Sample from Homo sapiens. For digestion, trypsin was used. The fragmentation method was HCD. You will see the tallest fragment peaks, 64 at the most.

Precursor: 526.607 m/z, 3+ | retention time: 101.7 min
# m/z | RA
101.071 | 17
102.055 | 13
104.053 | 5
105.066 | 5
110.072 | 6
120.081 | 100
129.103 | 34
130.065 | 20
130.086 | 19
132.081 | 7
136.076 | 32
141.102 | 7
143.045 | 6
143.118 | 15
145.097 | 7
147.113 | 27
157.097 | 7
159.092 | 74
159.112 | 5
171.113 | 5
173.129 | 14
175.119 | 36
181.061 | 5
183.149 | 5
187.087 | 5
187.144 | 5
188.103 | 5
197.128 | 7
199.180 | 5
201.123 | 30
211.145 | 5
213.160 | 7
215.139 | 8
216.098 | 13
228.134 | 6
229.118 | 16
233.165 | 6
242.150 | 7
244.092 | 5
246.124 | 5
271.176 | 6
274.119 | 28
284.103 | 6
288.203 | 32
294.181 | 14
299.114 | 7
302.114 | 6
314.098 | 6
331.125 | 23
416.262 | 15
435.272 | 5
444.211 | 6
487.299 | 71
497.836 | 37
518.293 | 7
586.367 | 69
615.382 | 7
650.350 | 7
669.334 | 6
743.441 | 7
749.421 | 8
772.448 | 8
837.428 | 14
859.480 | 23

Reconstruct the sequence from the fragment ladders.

The neutral mass is 1576.799 Da for the 3+ precursor at m/z 526.607.

Stepping through the y ions from the C-terminus, beginning from water plus a proton (19.018):
y1 175.119: +156.101 = R
y2 288.203: +113.084 = L/I
y3 416.262: +128.059 = Q
y4 487.299: +71.037 = A
y5 586.367: +99.068 = V
y6 772.448: +186.081 = W
y7 859.480: +87.032 = S
From the end of the y ladder to the whole peptide (MH+): 718.33 = an open gap

b fragments, read from the N-terminus, starting with one proton (1.007):
b2 216.098: +215.091 = a gap (could be N + T, or Q + S, in either order)
b3 331.125: +115.027 = D
b4 444.211: +113.086 = L/I

The complement of y 859.480 lies 275.12 from b 444.211: a gap (could be F + Q, or K + M(+15.99), in either order)

These steps get as far as [215.091]DL[275.12]SWVAQLR, leaving the gaps open. Leu and Ile weigh the same, so both are written L.

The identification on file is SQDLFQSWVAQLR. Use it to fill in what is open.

The gap of 215.091 is SQ, calculated 215.091.
The gap of 275.12 is FQ, calculated 275.127.
Calculated mass 1576.800 Da; observed 1576.799 Da.

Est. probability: 0.99
Peak annotations:
* 101.071 = Imm-Q
* 120.081 = Imm-F
* 143.118 = int VA-CO
* 159.092 = Imm-W
* 171.113 = int VA
* 175.119 = y1
* 188.103 = a2
* 201.123 = int DL-CO
* 216.098 = b2
* 229.118 = int DL
* 242.150 = int QL
* 244.092 = int QD
* 246.124 = int SW-CO
* 271.176 = y2-NH3
* 274.119 = int SW
* 288.203 = y2
* 314.098 = b3-NH3
* 331.125 = b3
* 416.262 = y3
* 444.211 = b4
* 487.299 = y4
* 586.367 = y5
* 772.448 = y6
* 859.480 = y7